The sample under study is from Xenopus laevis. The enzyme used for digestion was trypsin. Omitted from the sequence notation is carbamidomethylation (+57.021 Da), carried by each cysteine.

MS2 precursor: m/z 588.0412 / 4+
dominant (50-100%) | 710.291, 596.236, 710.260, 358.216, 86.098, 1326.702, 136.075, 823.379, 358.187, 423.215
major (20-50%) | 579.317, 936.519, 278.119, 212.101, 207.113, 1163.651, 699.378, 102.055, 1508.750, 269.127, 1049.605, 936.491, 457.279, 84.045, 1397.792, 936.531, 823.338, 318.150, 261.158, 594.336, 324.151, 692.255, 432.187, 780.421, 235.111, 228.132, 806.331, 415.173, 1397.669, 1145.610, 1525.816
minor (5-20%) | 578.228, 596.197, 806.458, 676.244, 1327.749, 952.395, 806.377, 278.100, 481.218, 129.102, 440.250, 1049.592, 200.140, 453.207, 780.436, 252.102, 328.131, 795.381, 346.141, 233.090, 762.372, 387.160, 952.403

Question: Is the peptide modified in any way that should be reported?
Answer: No, nothing to report.

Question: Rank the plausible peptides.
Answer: NPGYYDIEAYNLGVWHVPNK
Conf.: 0.99

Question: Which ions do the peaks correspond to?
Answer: 84.045 [E-H2O immonium] | 86.098 [L/I immonium] | 102.055 [E immonium] | 129.102 [y1-H2O] | 136.075 [Y immonium] | 200.140 [NL-CO internal] | 207.113 [AY-CO internal] | 212.101 [b2] | 228.132 [NL internal] | 235.111 [AY internal] | 252.102 [b3-NH3] | 261.158 [y2] | 269.127 [b3] | 278.119 [YN internal] | 318.150 [PGY internal] | 324.151 [WH internal] | 358.216 [y3] | 415.173 [b4-NH3] | 423.215 [VWH internal] | 432.187 [b4] | 440.250 [y7++] | 457.279 [y4] | 481.218 [PGYY internal] | 578.228 [b5-NH3] | 594.336 [y5] | 596.236 [PGYYD internal] | 692.255 [b6-H2O] | 699.378 [y12++] | 710.291 [b6] | 780.421 [y6] | 795.381 [a7] | 806.331 [b7-NH3] | 823.379 [b7] | 936.519 [y8] | 952.403 [b8] | 1049.592 [y9] | 1163.651 [y10] | 1326.702 [y11] | 1397.792 [y12] | 1508.750 [y13-H2O]